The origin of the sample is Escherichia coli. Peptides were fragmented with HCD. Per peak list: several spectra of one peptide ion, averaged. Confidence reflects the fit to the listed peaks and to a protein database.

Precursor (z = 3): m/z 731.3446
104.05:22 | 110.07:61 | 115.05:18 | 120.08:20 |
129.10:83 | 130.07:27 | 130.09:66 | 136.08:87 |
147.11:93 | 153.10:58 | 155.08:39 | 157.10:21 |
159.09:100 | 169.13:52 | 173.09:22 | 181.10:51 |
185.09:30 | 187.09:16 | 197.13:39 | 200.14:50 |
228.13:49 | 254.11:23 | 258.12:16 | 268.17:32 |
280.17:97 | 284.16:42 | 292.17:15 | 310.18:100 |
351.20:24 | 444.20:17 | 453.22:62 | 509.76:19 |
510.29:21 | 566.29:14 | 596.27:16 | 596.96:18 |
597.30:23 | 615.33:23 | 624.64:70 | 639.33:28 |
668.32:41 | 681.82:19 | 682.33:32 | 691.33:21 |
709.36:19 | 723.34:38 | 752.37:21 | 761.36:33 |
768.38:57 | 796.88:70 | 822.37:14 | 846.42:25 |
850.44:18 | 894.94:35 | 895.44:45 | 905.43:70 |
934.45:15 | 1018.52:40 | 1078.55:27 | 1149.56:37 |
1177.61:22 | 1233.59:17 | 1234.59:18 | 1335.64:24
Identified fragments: 147.11 y1, 310.18 y2, 510.29 y4, 639.33 y5, 768.38 y6, 905.43 y7, 453.22 y7^2, 1018.52 y8, 509.76 y8^2, 1149.56 y9, 1335.64 y10, 668.32 y10^2, 761.36 y11^2, 796.88 y12^2, 846.42 y13^2, 894.94 y14^2, 596.96 y14^3, 129.10 y1-H2O, 130.09 y1-NH3, 292.17 y2-H2O, 169.13 PV-CO internal, 197.13 PV internal, 258.12 AW internal, 268.17 PVA internal, 444.20 AWW internal, 104.05 imm. M, 110.07 imm. H, 136.08 imm. Y, 159.09 imm. W, 597.30 y14^3 M+1, 895.44 y14^2 M+1
Interpretation: [Succinyl]-AMTPVAWWMLHEETVYK
Posterior probability: 99%
Next best: none close
Modified residues: succinylation on the N-terminus
Calculated mass: 2191.0118 Da
Bonds covered: 13 of 16
From protein: Acid stress chaperone HdeB (hdeB, P0AET2)
Position in protein: 49-65
Taxon: Escherichia coli